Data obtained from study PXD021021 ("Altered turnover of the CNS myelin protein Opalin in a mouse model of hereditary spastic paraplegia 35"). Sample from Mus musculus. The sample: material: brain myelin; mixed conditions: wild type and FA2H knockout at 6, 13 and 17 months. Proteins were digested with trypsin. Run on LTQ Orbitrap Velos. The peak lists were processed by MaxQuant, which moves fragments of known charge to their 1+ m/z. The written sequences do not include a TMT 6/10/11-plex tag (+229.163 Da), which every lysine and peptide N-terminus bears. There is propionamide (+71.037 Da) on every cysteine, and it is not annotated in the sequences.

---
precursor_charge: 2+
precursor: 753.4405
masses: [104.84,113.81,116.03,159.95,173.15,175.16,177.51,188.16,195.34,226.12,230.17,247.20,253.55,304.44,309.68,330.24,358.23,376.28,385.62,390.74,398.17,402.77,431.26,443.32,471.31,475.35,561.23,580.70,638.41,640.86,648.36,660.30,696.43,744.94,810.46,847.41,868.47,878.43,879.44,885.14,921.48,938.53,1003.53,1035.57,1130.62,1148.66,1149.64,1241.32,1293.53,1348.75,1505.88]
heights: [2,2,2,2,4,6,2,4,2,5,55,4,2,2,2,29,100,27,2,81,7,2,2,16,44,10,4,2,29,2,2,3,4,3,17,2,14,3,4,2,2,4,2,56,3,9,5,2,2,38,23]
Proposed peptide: QLPQGDYVK
Chance of being right: 0.99
Modifications: only the fixed ones
Calculated mass: 1504.8655 Da
Explained intensity: 70%
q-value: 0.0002
Organism: Mus musculus
Neutral mass: 1504.866 Da
Fragment annotation:
- 226.12: int PQ
- 230.17: tag ion
- 330.24: a1
- 358.23: b1
- 376.28: y1
- 398.17: int PQGD
- 443.32: a2
- 471.31: b2
- 475.35: y2
- 638.41: y3
- 660.30: int PQGDYV
- 696.43: b4
- 744.94: p-NH3++
- 810.46: y5
- 868.47: b6
- 938.53: y6
- 1035.57: y7
- 1130.62: b8
- 1148.66: y8
- 1505.88: p